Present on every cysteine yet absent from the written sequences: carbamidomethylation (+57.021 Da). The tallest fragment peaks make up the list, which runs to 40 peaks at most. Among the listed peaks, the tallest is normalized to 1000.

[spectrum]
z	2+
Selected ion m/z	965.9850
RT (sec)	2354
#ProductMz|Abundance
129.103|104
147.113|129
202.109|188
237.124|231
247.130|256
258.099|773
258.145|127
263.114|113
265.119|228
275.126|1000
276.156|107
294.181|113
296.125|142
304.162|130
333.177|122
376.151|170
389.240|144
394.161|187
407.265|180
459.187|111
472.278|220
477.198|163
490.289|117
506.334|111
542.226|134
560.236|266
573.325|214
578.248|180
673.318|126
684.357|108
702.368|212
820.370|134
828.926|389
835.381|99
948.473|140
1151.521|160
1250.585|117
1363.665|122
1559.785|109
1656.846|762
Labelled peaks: y1-H2O at 129.103 | y1 at 147.113 | a2 at 247.130 | b2 at 275.126 | internal PPV at 294.181 | y3 at 333.177 | internal PPVL at 407.265 | internal PPVLV at 506.334 | y17^2 at 828.926 | y8 at 835.381 | y12 at 1151.521 | y13 at 1250.585 | y14 at 1363.665 | y16 at 1559.785 | y17 at 1656.846
First choice: HHPPVLVSSAASSQAEADK
ID confidence: highly likely
Chemical formula: C82H131N25O29
Monoisotopic mass: 1929.9545 Da
Taxon: Homo sapiens
Observed mass: 1929.955 Da
Order taken from the database: P4-V5, S8-A11, S12-E16, A17-D18

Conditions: The specimen is from Homo sapiens. Sample conditions: clinical group: histologically normal; time: fetal; material: brain; extract: basic reversed-phase peptide fractionation; method: basic reversed-phase fractionation, LTQ Orbitrap Elite; fraction: 01. Proteolysis was carried out with trypsin. The method of fragmentation was HCD.